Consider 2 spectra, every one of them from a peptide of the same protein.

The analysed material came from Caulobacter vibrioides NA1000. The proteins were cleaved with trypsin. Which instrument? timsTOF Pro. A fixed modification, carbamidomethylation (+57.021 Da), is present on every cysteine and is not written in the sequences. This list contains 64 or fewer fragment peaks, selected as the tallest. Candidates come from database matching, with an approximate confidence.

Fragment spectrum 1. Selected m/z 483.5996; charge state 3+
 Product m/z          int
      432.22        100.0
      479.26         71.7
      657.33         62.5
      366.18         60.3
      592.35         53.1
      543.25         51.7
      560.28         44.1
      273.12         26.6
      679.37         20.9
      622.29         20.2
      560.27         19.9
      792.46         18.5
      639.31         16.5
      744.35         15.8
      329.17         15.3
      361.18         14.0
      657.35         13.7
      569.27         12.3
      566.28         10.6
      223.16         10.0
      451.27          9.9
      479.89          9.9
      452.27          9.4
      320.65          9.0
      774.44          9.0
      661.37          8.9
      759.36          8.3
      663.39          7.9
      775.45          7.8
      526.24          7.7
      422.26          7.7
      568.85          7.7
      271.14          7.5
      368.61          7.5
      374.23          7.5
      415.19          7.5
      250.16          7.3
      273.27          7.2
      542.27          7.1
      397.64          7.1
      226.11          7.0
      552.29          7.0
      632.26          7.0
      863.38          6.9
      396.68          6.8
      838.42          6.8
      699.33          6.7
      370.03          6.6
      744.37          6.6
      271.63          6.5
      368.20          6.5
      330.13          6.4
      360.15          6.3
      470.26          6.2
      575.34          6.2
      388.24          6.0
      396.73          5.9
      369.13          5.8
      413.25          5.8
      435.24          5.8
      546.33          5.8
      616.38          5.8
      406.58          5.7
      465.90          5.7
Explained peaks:
ion	m/z
y3	361.18
y4	432.22
y5	560.28
y6	657.33
y6++	329.17
y7	744.35
b3	366.18
b4	479.26
b5	592.35
b7	792.46
b7++	396.73
y2-NH3	273.12
y4-NH3	415.19
y5-H2O	542.27
y5-NH3	543.25
y5-H2O++	271.63
y6-H2O	639.31
y6-NH3++	320.65
internal QAA	271.14
Putative peptide: IDHLLLSPQAADR 99%

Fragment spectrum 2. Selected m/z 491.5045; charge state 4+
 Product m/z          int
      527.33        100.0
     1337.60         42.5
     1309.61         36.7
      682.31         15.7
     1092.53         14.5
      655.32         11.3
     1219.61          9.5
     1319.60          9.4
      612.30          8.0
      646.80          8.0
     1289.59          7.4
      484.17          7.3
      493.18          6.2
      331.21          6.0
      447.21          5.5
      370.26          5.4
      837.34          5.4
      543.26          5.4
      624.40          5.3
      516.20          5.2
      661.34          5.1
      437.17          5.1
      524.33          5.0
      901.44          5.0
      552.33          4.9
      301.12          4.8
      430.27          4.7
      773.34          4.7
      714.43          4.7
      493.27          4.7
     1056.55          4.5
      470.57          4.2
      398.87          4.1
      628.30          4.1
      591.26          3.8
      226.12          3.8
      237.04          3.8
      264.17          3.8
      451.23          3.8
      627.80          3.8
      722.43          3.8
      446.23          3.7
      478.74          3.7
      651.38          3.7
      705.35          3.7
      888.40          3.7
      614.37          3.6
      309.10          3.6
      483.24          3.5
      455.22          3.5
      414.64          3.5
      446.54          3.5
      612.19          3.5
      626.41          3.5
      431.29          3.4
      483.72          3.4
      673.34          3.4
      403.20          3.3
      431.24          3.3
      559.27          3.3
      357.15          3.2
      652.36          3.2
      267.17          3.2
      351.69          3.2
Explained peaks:
ion	m/z
y3	331.21
y4	430.27
y5	527.33
y5++	264.17
y6	626.41
b4	516.20
b6	773.34
b7	901.44
b7++	451.23
b9++	543.26
b11	1337.60
b11+++	446.54
b11-H2O	1319.60
a11	1309.61
Putative peptide: DERDKEKPSDHVPVVGR 99%

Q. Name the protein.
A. Exodeoxyribonuclease III (CCNA_02090, A0A0H3C856).

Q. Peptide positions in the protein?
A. IDHLLLSPQAADR (222-234), DERDKEKPSDHVPVVGR (243-259).

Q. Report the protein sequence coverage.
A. They account for 30 of the protein's 262 residues (11%).